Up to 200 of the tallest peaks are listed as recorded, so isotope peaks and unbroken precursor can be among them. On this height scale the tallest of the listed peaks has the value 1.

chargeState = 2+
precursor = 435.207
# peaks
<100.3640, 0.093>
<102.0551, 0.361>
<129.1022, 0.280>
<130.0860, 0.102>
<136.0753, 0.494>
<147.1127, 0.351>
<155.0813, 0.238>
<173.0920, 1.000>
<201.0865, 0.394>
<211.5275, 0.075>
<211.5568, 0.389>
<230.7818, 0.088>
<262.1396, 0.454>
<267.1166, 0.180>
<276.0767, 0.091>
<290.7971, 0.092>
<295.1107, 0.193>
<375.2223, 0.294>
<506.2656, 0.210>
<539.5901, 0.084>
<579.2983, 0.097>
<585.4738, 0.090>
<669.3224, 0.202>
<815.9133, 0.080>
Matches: {"AEYMLDK": 0.99}
Modified residues: none; Explained intensity: 76%; Bond coverage: 5 of 6; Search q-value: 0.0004; Protein match: Ribonuclease R (rnr, O32231); Taxon: Bacillus subtilis; Precursor neutral mass: 868.399 Da; Residues the ladder does not order: A1-E2
Peak identities:
mz,ion
173.0920,a2
136.0753,immonium Y
262.1396,y2
201.0865,b2
102.0551,immonium E
147.1127,y1
375.2223,y3
129.1022,y1-H2O
506.2656,y4
669.3224,y5
295.1107,int YM
267.1166,int YM-CO
130.0860,y1-NH3

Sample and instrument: Sample origin: Bacillus subtilis subsp. subtilis str. 168. B. subtilis 168 cells crosslinked in cell with DSSO or untreated, lysed, native size-exclusion co-fractionation, trypsin digestion, C18 cleanup; label-free LC-MS/MS on Q Exactive HF with Ultimate 3000, 90 min gradient; MaxQuant peak lists. Experimental condition: strain: 168. Protease for the digest: trypsin.